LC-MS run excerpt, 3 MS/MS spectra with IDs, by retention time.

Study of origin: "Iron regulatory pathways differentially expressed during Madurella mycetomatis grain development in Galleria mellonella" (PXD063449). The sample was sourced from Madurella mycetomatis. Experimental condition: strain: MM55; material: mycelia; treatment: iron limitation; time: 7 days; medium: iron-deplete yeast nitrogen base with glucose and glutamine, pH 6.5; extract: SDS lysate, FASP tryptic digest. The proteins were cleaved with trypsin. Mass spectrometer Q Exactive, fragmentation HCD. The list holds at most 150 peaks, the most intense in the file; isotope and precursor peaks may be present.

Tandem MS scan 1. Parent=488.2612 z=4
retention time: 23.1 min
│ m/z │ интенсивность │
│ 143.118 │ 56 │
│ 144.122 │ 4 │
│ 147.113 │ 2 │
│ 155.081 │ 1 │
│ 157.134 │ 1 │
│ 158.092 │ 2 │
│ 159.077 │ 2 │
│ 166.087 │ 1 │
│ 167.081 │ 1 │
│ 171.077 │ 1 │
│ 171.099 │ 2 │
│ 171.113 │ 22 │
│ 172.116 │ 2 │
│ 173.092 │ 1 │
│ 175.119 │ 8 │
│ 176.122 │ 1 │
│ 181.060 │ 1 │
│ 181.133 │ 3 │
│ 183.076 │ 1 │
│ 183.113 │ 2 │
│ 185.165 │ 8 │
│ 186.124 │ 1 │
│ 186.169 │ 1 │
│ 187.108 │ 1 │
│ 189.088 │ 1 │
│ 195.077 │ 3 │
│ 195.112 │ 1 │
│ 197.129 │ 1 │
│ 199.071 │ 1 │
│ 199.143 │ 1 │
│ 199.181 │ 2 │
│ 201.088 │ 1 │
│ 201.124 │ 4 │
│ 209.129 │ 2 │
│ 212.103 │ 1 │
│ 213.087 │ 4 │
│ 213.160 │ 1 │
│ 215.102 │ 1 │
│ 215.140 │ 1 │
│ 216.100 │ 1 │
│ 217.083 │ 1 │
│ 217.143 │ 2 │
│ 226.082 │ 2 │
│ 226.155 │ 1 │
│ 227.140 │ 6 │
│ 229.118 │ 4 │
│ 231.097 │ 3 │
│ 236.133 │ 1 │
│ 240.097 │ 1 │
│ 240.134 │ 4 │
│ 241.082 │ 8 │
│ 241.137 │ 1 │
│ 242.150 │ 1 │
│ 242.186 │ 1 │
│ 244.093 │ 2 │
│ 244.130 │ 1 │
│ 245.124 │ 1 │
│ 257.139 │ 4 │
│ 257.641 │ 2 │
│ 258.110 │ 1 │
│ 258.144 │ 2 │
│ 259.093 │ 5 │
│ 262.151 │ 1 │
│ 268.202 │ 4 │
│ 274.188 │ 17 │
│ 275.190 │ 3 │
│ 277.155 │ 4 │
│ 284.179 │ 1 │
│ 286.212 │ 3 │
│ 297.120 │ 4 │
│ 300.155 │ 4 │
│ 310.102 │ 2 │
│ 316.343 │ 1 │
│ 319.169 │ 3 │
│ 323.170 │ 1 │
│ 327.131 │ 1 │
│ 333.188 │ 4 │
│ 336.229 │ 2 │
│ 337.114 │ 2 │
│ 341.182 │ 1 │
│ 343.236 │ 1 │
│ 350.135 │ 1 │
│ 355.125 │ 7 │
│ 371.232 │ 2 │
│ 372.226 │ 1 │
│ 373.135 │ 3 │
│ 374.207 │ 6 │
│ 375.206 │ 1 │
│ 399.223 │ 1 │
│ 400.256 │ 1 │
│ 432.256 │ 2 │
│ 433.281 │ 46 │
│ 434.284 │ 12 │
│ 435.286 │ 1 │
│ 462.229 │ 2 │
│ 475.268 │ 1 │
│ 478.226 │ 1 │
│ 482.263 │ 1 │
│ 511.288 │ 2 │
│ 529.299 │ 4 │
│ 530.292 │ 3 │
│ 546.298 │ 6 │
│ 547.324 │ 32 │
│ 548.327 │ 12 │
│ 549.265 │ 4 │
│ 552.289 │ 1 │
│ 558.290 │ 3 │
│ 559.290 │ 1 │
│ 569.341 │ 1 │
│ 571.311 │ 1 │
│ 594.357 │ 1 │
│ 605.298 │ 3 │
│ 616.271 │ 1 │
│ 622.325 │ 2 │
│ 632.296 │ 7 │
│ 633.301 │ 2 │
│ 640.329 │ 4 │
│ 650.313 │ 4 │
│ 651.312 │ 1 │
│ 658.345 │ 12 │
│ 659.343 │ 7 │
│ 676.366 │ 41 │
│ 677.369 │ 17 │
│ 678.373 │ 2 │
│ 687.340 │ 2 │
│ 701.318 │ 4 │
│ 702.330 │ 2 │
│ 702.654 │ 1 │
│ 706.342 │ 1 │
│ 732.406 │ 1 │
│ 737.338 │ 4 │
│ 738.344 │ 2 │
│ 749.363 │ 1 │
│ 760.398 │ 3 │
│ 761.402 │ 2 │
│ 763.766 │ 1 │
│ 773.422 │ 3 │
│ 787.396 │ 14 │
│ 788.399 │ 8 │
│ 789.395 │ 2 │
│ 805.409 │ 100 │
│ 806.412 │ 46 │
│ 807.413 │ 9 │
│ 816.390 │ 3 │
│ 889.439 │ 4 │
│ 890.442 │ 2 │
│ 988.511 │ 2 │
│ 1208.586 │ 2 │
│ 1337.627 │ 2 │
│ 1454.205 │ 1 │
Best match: LVSAIKEGYVEKNEDVR selected as M+1 (highly likely)
Calculated mass: 1948.0266 Da
Source protein: 60S ribosomal protein L8 (MMYC01_206760, A0A175VVQ7)
Position in protein: 205-221
Taxon: Madurella mycetomatis
Fragment ions: 158.092 (y1-NH3), 175.119 (y1), 176.122 (y1 M+1), 185.165 (a2), 186.169 (a2 M+1), 195.112 (y3(2+)), 213.160 (b2), 274.188 (y2), 275.190 (y2 M+1), 343.236 (a4), 371.232 (b4), 632.296 (y5), 633.301 (y5 M+1), 760.398 (y6), 761.402 (y6 M+1), 889.439 (y7), 890.442 (y7 M+1), 988.511 (y8), 1208.586 (y10), 1337.627 (y11)

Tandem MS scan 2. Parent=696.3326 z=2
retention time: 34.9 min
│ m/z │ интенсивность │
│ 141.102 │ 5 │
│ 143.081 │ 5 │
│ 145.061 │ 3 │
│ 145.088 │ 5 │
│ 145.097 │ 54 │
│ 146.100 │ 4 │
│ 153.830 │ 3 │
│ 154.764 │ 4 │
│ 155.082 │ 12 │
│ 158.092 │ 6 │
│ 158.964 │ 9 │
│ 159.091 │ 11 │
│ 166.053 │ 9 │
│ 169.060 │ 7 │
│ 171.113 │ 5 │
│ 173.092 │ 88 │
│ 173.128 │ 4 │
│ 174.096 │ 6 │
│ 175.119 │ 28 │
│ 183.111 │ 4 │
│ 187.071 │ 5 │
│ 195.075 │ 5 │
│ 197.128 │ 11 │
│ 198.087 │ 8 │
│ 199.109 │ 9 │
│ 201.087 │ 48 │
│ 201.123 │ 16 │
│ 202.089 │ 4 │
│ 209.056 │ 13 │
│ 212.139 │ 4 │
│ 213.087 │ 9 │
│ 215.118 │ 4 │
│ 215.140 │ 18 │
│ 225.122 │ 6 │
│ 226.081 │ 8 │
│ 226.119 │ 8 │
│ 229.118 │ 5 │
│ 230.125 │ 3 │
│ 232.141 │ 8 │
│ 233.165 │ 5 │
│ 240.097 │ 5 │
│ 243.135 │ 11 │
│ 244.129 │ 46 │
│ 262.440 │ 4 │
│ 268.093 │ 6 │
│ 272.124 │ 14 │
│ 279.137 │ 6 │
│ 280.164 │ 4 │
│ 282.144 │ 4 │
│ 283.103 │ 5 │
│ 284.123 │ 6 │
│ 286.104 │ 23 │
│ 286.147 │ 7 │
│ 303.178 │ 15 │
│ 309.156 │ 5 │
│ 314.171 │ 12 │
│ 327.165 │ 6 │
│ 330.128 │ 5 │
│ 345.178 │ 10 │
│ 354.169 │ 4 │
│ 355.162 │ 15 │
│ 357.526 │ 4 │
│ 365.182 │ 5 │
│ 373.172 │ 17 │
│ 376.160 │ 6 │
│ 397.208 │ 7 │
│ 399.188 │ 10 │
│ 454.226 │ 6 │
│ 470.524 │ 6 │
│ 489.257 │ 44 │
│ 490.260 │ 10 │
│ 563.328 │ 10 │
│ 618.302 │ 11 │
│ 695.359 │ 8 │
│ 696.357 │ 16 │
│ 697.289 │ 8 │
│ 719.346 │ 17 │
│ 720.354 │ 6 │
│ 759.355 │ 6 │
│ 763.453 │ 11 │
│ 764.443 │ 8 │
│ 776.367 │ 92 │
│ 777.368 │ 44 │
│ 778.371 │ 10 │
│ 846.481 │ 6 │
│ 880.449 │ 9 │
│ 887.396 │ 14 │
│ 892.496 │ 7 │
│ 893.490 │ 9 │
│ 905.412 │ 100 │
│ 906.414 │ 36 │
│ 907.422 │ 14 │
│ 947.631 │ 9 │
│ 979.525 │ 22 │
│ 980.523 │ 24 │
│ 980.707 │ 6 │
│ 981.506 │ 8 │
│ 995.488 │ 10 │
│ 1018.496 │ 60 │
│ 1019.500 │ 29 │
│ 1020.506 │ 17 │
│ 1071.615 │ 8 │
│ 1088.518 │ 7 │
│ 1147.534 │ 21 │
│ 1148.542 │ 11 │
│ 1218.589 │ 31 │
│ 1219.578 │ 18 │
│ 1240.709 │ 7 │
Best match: TAAELEGTEWAGR selected as M+1 (almost certain)
Calculated mass: 1389.6525 Da
Source protein: Serine racemase (MMYC01_202958, A0A175WDF8)
Position in protein: 46-58
Taxon: Madurella mycetomatis
Fragment ions: 143.081 (internal-AA), 145.097 (a2), 146.100 (a2 M+1), 155.082 (b2-H2O), 158.092 (y1-NH3), 159.091 (imm W), 169.060 (internal-EG-H2O), 173.092 (b2), 174.096 (b2 M+1), 175.119 (y1), 187.071 (internal-EG), 201.087 (internal-AE), 202.089 (internal-AE M+1), 215.140 (internal-EL-CO), 225.122 (internal-EL-H2O), 226.119 (b3-H2O), 232.141 (y2), 243.135 (internal-EL), 244.129 (b3), 272.124 (internal-AAE), 303.178 (y3), 314.171 (internal-AEL), 345.178 (a4), 355.162 (b4-H2O), 373.172 (b4), 489.257 (y4), 490.260 (y4 M+1), 618.302 (y5), 719.346 (y6), 720.354 (y6 M+1), 776.367 (y7), 777.368 (y7 M+1), 778.371 (y7 M+2), 887.396 (y8-H2O), 905.412 (y8), 906.414 (y8 M+1), 907.422 (y8 M+2), 1018.496 (y9), 1019.500 (y9 M+1), 1020.506 (y9 M+2), 1147.534 (y10), 1148.542 (y10 M+1)

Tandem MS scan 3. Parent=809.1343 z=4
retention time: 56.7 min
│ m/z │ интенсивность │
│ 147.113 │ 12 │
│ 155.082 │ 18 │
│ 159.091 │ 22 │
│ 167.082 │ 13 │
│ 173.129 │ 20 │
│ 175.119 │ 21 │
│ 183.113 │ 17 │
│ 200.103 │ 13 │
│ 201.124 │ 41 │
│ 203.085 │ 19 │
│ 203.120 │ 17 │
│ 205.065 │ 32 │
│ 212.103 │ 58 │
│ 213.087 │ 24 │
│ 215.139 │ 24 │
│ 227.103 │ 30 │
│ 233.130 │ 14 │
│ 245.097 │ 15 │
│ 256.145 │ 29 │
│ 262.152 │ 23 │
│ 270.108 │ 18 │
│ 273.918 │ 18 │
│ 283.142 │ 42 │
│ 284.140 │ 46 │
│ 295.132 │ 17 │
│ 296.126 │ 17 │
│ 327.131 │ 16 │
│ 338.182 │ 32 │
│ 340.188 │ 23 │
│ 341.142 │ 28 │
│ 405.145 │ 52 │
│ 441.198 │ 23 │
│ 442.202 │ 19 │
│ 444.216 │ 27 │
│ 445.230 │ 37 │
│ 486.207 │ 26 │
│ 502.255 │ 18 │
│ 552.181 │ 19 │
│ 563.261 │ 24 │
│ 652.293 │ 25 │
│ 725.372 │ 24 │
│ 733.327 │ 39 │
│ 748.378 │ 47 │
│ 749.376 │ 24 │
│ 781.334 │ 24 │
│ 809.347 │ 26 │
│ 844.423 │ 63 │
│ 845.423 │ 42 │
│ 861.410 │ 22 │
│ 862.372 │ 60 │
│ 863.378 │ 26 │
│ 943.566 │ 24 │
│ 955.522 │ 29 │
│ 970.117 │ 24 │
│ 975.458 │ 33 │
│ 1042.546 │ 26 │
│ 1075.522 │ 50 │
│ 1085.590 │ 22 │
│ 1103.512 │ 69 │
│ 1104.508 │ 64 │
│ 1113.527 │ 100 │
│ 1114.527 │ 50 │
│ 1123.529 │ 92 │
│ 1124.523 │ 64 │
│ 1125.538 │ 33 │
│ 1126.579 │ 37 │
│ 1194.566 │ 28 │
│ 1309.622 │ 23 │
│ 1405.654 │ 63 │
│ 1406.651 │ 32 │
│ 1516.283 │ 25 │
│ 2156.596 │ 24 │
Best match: YSRNPDELQPWLNVDPNAPYDSHVYSR selected as M+1 (highly likely)
Calculated mass: 3231.5010 Da
Source protein: Cystathionine gamma-lyase (MMYC01_207497, A0A175VW34)
Position in protein: 52-78
Taxon: Madurella mycetomatis
Fragment ions: 159.091 (imm W), 175.119 (y1), 262.152 (y2), 283.142 (internal-PNA), 327.131 (internal-NPD), 733.327 (b6), 748.378 (y6), 749.376 (y6 M+1), 862.372 (b7), 863.378 (b7 M+1), 975.458 (b8), 1075.522 (a9), 1103.512 (b9), 1104.508 (b9 M+1), 1123.529 (y9), 1194.566 (y10), 1405.654 (y12), 1406.651 (y12 M+1)